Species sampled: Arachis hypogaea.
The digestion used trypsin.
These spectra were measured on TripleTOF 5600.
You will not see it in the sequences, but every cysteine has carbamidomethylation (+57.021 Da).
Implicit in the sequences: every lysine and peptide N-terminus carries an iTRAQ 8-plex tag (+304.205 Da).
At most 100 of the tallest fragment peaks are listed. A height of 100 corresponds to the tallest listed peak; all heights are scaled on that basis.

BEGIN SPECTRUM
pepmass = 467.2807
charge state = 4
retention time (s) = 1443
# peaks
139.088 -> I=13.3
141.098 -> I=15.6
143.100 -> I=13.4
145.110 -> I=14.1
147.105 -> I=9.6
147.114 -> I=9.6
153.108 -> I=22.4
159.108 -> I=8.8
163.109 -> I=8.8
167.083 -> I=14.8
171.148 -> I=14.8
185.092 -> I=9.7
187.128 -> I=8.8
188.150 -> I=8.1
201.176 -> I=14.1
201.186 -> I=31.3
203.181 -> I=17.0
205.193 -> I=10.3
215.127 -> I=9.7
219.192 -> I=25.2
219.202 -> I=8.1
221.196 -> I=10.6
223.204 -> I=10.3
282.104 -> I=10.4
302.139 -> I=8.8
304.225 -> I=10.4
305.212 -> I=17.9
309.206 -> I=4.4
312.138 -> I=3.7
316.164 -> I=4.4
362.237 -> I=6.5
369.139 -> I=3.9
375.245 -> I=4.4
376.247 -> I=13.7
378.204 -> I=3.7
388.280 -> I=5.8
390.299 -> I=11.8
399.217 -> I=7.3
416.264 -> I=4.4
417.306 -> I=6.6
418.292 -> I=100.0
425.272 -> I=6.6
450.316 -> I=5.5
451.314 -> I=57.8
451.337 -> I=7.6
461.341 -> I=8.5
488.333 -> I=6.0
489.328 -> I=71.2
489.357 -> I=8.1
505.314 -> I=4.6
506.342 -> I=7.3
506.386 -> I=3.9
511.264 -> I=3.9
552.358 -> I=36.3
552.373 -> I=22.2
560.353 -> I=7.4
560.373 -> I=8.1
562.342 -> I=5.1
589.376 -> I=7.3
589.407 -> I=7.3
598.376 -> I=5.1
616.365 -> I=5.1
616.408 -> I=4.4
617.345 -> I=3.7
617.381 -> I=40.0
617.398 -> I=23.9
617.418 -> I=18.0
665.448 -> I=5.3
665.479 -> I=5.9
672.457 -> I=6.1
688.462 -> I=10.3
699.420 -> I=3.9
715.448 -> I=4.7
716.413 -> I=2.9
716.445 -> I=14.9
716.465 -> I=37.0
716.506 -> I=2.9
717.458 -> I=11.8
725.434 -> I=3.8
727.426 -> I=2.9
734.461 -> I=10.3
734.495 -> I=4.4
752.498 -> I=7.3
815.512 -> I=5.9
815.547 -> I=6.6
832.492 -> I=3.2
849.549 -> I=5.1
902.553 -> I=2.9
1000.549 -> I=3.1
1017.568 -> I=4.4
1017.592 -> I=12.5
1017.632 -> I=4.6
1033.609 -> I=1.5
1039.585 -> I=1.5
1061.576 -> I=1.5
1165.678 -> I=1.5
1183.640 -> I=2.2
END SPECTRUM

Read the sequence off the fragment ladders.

The precursor has m/z 467.2807 and charge 4+, which gives a neutral mass of 1865.094 Da.

Reading the y ions from the C-terminus, with water plus a proton (19.018) as the start:
y1 451.314: +432.296 = K(+304.21)
y2 552.358: +101.044 = T
y3 665.448: +113.090 = L/I
y5 849.549: +184.101 = possibly P + S
Gap from the last y ion to MH+: 1016.55 = a gap, not read here

b series from the N-terminal end, starting value H+ (1.007):
b1 418.292: +417.285 = L/I with the terminal +304.21
b2 489.328: +71.036 = A
b3 617.398: +128.070 = Q
b4 716.465: +99.067 = V
b(n) 902.553: +186.088 = possibly W, or S + V
b(n) 1017.592: +115.039 = D

These singly charged ions give only part of the sequence: LAQV<186.088>D<184.101>LTK. I and L are not distinguished.

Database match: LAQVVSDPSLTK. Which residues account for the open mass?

186.088 = VS (calculated 186.100)
184.101 = PS (calculated 184.085)
The peptide's calculated mass is 1865.108 Da.

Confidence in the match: 0.99
Fragment annotation: [(305.212, "cleaved tag"), (390.299, "a1"), (416.264, "y5-18^2"), (418.292, "b1"), (425.272, "y5^2"), (451.314, "y1"), (461.341, "a2"), (489.328, "b2"), (552.358, "y2"), (589.407, "a3"), (616.365, "y9-18^2"), (617.398, "b3"), (665.448, "y3"), (688.462, "a4"), (716.413, "y11-17^2"), (716.465, "b4"), (734.461, "y4-18"), (832.492, "y5-17"), (849.549, "y5"), (902.553, "b6"), (1000.549, "b7-17"), (1017.592, "b7"), (1183.640, "b9-18")]